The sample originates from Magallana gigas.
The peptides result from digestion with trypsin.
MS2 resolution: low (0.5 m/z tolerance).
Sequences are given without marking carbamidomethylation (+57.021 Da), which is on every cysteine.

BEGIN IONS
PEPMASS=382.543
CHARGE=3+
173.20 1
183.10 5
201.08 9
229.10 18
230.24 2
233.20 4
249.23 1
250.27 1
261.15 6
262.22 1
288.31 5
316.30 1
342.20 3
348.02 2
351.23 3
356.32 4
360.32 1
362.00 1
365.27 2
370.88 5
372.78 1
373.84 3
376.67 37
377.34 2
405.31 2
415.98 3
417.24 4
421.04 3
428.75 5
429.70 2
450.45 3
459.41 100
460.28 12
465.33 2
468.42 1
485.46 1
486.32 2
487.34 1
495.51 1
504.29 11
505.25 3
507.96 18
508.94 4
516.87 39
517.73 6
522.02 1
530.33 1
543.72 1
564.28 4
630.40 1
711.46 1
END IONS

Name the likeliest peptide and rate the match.
LDSGKDLEIR
Match confidence: 99%

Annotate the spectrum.
y3+ +EIR 417.24
y7++ 415.98
y8++ +S 459.41
y9++ +D 516.87
b2+ +LD 229.10
y9-H2O++ 507.96
a2+ 201.08
precursor-H2O+++ 376.67

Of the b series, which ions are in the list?
b2.

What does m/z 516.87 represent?
Peak at m/z 516.87, assigned y9++: the last 9 residues (DSGKDLEIR), charge 2+.